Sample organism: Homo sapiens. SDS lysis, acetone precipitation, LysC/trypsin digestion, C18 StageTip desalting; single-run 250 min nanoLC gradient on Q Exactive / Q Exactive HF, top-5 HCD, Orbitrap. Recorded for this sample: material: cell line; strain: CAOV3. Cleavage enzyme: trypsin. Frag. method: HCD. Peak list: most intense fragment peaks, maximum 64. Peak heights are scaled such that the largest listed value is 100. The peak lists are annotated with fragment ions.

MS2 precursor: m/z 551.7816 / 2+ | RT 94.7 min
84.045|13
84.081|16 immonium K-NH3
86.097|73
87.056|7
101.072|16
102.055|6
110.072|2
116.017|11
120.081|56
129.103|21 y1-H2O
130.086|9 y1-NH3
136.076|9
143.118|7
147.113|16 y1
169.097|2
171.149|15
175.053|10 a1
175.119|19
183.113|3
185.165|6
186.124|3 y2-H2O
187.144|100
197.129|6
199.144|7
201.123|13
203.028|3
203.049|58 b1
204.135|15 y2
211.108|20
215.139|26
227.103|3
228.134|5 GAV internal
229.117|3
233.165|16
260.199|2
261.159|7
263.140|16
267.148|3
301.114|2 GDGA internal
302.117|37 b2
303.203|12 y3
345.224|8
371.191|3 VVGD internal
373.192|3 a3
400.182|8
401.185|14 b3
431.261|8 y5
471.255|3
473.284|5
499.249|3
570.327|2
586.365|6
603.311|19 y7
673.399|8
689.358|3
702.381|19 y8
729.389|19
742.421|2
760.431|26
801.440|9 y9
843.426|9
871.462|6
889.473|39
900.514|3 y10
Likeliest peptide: [Acetyl]-C[Carbamidomethyl]VVVGDGAVGK, 99%
Modified residues: acetylation on the N-terminus and carbamidomethylation on C1
Matched intensity: 31%
Bond coverage: 8 of 10
Measured neutral mass: 1101.549 Da
Order not shown by the fragments: G5-D6, G7-A8